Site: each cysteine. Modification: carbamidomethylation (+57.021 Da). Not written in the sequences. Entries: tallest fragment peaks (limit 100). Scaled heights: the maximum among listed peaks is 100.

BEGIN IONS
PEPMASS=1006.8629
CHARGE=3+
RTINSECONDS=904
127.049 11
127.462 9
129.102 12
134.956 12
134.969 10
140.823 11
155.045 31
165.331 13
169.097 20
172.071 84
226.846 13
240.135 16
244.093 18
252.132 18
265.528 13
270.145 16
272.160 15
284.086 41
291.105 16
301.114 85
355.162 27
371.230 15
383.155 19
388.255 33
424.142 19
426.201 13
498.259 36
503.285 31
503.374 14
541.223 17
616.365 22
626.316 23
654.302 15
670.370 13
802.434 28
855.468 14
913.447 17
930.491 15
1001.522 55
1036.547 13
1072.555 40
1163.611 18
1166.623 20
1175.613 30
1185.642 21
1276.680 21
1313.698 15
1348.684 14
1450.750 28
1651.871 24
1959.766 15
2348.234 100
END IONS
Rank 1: GNEVSALPATLDSLSIHQLAAQGELDQLK
Confidence: very likely
Other possibilities: none close
Modified residues: none | Calculated monoisotopic mass: 3017.5669 Da | Mass error: -0.0 ppm | Share of listed intensity explained: 66% | Backbone bonds with an ion: 13 of 28 | Observed mass: 3017.567 Da | Order taken from the database: G1-N2, V4-L7, P8-I16, G23-E24, Q27-K29
Peak annotations: {"2348.234": "y22", "301.114": "b3", "172.071": "b2", "1001.522": "y9", "284.086": "b3-NH3", "1072.555": "y10", "388.255": "y3", "503.285": "y4", "155.045": "b2-NH3", "1450.750": "y13", "802.434": "y7", "616.365": "y5", "1185.642": "y11", "169.097": "internal PA", "383.155": "b4-NH3", "244.093": "internal NE", "252.132": "internal PAT-H2O", "541.223": "b6-NH3", "913.447": "y8-NH3", "270.145": "internal PAT", "930.491": "y8", "1313.698": "y12", "654.302": "b7-NH3", "371.230": "y3-NH3", "272.160": "internal SAL", "1036.547": "b11-NH3", "129.102": "y1-H2O"}

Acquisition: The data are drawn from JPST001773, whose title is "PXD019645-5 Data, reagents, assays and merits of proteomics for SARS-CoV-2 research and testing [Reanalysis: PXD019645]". Digestion protease: trypsin. MS/MS acquired on Orbitrap Fusion Lumos.